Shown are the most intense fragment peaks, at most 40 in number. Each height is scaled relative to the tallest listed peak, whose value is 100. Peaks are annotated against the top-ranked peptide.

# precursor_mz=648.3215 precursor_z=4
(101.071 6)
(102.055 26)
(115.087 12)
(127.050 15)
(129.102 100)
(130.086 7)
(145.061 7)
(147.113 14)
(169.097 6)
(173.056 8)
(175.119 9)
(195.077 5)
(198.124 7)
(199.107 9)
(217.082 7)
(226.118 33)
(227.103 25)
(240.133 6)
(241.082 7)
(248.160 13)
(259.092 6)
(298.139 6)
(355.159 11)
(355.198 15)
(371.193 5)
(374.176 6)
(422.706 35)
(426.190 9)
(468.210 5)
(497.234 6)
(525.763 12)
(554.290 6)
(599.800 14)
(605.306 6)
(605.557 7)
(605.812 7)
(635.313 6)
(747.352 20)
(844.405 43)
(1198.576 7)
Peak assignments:
y1 +K 147.113
y2 +T 248.160
y7 747.352
y7²⁺ 374.176
y8 +P 844.405
y8²⁺ 422.706
y11²⁺ +PEK 599.800
y12²⁺ +A 635.313
y23⁴⁺ 605.306
b2 +GD 173.056
y1-H2O 129.102
y1-NH3 130.086
b7-NH3²⁺ 355.159
a2 145.061
internal APE 298.139
internal PEK 355.198
internal EAAV 371.193
internal PPASD 468.210
internal PQEAA 497.234
internal PQEAK 554.290
imm. Q 101.071
imm. E 102.055
y23⁴⁺+i 605.557
y23⁴⁺+2i 605.812
First choice: GDPQEAKPQEAAVAPEKPPASDETK (0.90)
Calculated monoisotopic mass: 2589.2558 Da; Matched intensity: 69%; From protein: Myristoylated alanine-rich C-kinase substrate (MARCKS, P29966); Residues: 232-256; Measured neutral mass: 2589.257 Da; Residues the ladder does not order: G1-D2, P3-V13, P15-K17, P19-E23

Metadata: Derived from Homo sapiens. Recorded for this sample: run type: fraction series; material: post-mortem brain tissue; clinical group: dementia; fraction: ERLIC fraction 18. The experiment used HCD for fragmentation.